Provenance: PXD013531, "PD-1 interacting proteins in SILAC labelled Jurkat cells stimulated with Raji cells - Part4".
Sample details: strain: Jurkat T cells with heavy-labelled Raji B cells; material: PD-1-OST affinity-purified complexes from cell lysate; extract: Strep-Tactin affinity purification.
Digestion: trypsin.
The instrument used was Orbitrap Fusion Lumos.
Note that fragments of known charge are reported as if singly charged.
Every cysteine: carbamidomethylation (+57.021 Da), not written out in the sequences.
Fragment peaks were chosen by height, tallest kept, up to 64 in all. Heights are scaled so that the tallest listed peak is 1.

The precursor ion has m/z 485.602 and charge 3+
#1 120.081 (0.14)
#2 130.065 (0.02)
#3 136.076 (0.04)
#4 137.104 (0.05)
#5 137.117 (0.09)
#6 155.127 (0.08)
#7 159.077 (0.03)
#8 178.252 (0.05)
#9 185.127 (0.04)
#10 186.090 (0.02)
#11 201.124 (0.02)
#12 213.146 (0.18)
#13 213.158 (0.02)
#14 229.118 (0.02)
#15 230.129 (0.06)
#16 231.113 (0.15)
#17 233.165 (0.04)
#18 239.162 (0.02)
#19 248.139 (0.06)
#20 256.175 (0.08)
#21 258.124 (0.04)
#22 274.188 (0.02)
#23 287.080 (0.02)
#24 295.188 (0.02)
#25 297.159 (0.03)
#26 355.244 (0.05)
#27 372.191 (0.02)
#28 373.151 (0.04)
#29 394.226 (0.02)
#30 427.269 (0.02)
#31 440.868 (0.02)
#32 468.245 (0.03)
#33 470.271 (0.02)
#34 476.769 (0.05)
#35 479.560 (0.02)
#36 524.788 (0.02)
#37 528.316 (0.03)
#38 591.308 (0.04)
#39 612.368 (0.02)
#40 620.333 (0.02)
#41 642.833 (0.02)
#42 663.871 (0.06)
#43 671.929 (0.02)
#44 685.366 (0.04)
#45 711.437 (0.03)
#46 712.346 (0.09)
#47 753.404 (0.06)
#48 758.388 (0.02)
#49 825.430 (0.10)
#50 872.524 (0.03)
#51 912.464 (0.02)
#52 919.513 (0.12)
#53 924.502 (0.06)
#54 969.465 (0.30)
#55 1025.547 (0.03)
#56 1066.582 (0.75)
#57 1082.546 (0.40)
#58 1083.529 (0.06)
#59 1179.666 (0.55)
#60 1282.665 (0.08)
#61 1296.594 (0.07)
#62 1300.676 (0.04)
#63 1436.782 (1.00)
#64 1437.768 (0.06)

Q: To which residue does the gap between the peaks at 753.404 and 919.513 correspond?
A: The match is arginine (R) with a heavy SILAC label: gap 166.109, residue mass 166.109.

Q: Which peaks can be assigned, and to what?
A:
m/z 155.13: y1
m/z 256.18: y2
m/z 355.24: y3
m/z 470.27: y4
m/z 753.40: y6
m/z 919.51: y7
m/z 1066.58: y8
m/z 1179.67: y9
m/z 663.87: y10++
m/z 1300.68: b10
m/z 137.12: y1-H2O
m/z 524.79: y8-H2O++
m/z 258.12: b2-H2O
m/z 372.19: b3-NH3
m/z 685.37: b5-NH3
m/z 1082.55: b8-H2O
m/z 1083.53: b8-NH3
m/z 591.31: b9-H2O++
m/z 1282.67: b10-H2O
m/z 248.14: a2
m/z 201.12: int VT
m/z 427.27: int LFR[+10.0083]
m/z 120.08: immonium F

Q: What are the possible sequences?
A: {"QFLFR[+10.0083]PWDVTK[+8.0142]": 0.99}